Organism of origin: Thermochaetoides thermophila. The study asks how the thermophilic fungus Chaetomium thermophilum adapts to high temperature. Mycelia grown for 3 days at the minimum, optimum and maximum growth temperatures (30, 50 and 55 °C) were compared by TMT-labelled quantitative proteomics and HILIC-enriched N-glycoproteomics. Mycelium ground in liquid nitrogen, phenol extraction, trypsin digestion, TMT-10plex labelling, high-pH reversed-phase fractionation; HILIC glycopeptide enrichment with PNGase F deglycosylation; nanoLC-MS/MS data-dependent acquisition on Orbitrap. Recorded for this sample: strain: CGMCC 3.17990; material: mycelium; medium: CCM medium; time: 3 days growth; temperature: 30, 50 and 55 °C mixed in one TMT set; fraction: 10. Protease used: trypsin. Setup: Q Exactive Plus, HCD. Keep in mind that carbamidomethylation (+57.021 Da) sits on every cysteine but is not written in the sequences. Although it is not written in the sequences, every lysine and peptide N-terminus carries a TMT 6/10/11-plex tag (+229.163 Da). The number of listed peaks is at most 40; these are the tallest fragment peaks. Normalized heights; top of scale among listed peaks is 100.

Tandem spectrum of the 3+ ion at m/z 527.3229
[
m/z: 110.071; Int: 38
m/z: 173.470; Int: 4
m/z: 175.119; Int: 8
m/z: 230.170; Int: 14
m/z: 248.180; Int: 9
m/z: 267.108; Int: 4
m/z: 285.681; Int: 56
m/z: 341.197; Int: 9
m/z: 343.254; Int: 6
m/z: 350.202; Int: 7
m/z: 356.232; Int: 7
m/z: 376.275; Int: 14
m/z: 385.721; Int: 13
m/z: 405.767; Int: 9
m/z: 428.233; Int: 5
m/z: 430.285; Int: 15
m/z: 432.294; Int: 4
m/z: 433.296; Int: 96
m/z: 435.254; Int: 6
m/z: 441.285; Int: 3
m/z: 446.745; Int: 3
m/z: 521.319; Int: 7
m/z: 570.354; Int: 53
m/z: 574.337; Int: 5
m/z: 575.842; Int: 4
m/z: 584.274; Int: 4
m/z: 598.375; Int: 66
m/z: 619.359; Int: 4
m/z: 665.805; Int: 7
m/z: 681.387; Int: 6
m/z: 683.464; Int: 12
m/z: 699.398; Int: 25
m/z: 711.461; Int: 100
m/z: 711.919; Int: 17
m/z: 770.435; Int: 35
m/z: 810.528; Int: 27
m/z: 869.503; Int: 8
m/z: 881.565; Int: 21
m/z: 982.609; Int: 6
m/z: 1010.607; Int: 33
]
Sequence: LSPALVAEHGK (prob. 0.99)
PTMs: only the fixed ones
Chemical formula: C66[13C]8H124N16[15N]2O19
Theoretical neutral mass: 1578.9499 Da
Backbone bonds with an ion: 9 of 10
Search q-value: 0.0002
Organism: Chaetomium thermophilum
Order taken from the database: P3-A4
Matched peaks: imm. H (110.071), cleaved tag (230.170), internal EH (267.108), y3^2 (285.681), y4-H2O^2 (341.197), b1 (343.254), y4^2 (350.202), y1 (376.275), y5^2 (385.721), b2 (430.285), y2 (433.296), y6^2 (435.254), prec-H2O^3 (521.319), y3 (570.354), b9^2 (574.337), y9^2 (575.842), b4 (598.375), y10^2 (619.359), y4-H2O (681.387), a5 (683.464), y4 (699.398), b5 (711.461), y5 (770.435), b6 (810.528), y6 (869.503), b7 (881.565), a8 (982.609), b8 (1010.607)